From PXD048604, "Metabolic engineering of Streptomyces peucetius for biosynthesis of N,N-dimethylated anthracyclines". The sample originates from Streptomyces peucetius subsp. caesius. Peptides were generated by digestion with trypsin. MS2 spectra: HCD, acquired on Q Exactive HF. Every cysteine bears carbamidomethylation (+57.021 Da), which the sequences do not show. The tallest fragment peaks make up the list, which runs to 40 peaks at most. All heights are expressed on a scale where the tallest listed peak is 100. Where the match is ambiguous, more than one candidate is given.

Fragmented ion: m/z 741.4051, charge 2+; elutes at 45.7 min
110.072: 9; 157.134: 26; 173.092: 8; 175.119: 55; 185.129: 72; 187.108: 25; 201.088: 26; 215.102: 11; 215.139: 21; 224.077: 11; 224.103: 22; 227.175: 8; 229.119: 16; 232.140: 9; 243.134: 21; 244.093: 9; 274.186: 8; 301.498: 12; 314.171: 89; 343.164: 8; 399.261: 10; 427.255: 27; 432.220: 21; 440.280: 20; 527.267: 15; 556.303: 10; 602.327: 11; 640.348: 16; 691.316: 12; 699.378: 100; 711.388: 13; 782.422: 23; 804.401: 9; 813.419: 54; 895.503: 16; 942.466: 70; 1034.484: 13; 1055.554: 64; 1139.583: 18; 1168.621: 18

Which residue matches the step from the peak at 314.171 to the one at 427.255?
Peak-to-peak difference 113.084; matches leucine or isoleucine (L/I), residue mass 113.084.

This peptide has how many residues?
14 amino acid residues.

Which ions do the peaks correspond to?
699.378 (y7), 314.171 (b3), 185.129 (b2), 942.466 (y9), 1055.554 (y10), 175.119 (y1), 813.419 (y8), 427.255 (b4), 157.134 (a2), 201.088 (internal AE), 432.220 (y4), 243.134 (internal EL), 215.139 (internal EL-CO), 1168.621 (y11), 602.327 (y6), 399.261 (a4), 244.093 (internal EN), 173.092 (internal AE-CO), 227.175 (internal LL)

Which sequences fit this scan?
{"IAELLENPGIAADR": 0.99}
Likely co-fragmented peptide: DVQDEIAALSHQR (2+), giving 215.102 (b2), 527.267 (y4), 640.348 (y5), 711.388 (y6), 782.422 (y7), 1139.583 (y10)